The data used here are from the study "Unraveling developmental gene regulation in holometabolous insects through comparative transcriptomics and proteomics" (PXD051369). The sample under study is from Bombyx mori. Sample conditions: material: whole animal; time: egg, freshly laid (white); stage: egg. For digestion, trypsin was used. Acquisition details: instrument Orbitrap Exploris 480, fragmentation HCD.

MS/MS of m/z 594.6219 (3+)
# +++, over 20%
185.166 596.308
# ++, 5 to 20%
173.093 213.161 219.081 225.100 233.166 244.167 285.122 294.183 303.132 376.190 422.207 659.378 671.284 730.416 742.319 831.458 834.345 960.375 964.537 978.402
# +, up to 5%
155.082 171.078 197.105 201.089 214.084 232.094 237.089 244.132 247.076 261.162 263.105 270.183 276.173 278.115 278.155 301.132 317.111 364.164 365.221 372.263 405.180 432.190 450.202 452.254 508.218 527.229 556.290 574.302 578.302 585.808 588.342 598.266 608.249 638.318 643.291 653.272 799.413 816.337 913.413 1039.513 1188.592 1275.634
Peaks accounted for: 244.167 -> y(2) +PK | 372.263 -> y(3) +K | 588.342 -> y(5) +TD | 659.378 -> y(6) +A | 730.416 -> y(7) +A | 831.458 -> y(8) +T | 1188.592 -> y(12) | 1275.634 -> y(13) +S | 638.318 -> y(13) 2+ | 261.162 -> b(2) +IF | 376.190 -> b(3) +D | 233.166 -> a(2)
Rank 1: IFDMSGGDQTAATDKPK (high)
Intensity explained: 17% | Backbone bonds with an ion: 10 of 16 | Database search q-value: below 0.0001 | Source protein: Rab proteins geranylgeranyltransferase component A (101740100, A0A8R1WKF3) | Location: 418-434 | Precursor neutral mass: 1780.844 Da | Residues whose order the peaks leave open: I1-F2, G6-Q9, T13-D14, P16-K17